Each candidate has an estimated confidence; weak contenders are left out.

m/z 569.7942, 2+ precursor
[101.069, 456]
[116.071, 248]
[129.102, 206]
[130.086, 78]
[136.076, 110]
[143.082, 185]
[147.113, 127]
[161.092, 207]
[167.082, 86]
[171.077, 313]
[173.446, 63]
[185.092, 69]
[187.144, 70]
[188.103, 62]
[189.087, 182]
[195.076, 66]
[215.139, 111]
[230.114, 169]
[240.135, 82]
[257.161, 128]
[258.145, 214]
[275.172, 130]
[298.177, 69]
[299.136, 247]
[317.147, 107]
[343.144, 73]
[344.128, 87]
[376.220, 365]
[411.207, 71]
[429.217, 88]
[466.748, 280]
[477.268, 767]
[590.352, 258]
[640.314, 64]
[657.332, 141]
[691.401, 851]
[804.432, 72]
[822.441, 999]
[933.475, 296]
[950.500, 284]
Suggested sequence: STQMTITTQK, confident, 99%
Mods: none | Chemical formula: C46H83N13O18S | Theoretical neutral mass: 1137.5700 Da | Bond coverage: 8 of 9 | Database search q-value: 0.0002 | Source protein: Mucin-16 (MUC16, Q8WXI7) | Position in protein: 9951-9960 | Taxon: Homo sapiens | Precursor neutral mass: 1137.574 Da
Peak labels:
y7 822.441
y6 691.401
y4 477.268
y3 376.220
b2-H2O 171.077
y8-NH3 933.475
y8 950.500
y8-H2O++ 466.748
y5 590.352
b3-H2O 299.136
y2-NH3 258.145
a2 161.092
y1-H2O 129.102
b2 189.087
int. TQ 230.114
y2 275.172
y2-H2O 257.161
y1 147.113
int. TI 215.139
b3 317.147
y1-NH3 130.086
y7-H2O 804.432
int. TI-CO 187.144

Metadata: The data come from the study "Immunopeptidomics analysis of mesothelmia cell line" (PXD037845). This one is from Homo sapiens. No protease step here; the peptides were measured undigested. The instrument was Orbitrap Fusion.